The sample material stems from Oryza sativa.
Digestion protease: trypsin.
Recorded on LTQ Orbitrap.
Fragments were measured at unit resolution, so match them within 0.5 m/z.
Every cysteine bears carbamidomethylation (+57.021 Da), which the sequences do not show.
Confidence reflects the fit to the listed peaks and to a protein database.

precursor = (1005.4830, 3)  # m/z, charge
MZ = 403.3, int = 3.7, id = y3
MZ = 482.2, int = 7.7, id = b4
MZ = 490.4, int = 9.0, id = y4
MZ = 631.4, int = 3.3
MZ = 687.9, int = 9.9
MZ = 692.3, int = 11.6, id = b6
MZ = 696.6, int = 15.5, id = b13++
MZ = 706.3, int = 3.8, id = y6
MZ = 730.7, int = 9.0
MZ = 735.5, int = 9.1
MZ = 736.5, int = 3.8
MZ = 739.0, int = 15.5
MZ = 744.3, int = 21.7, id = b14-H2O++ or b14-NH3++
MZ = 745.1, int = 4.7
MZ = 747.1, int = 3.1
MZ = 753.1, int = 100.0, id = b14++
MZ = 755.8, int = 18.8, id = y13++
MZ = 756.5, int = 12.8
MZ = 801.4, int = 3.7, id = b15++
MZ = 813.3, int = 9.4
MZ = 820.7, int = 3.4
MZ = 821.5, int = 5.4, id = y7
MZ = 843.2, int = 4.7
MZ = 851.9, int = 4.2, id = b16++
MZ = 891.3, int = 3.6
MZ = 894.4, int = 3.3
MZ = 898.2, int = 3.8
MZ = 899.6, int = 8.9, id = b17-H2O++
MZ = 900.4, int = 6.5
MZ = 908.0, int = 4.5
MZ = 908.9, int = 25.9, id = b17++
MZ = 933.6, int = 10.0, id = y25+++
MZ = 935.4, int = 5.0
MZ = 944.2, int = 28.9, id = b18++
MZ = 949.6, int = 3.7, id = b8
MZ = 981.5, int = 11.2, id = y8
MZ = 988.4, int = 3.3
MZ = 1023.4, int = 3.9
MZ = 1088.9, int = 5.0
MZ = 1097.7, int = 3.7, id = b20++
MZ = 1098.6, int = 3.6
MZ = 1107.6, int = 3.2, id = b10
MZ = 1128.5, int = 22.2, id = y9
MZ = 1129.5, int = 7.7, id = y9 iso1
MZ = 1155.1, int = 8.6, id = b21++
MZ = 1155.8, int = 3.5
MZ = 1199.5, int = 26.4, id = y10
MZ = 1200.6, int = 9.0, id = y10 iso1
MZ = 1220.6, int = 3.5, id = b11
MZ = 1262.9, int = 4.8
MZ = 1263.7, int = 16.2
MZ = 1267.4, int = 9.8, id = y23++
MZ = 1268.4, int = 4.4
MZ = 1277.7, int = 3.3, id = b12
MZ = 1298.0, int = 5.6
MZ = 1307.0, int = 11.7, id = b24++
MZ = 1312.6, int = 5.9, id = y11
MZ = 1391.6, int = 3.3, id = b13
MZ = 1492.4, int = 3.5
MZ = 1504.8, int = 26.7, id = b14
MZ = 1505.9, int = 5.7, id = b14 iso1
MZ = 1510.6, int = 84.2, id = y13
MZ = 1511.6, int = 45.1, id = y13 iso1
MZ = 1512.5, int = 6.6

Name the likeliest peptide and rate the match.
TDHQPIKESALGNIPTIAFCDTDSPMR [confident]

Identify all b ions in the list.
b4, b6, b8, b10, b11, b12, b13, b14, b15, b16, b17, b18, b20, b21 and b24.

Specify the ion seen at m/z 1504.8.
m/z 1504.8 is labelled b14, which refers to the first 14 residues (TDHQPIKESALGNI), charge 1+.

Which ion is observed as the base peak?
It is b14++ at m/z 753.1: the first 14 residues (TDHQPIKESALGNI), charge 2+.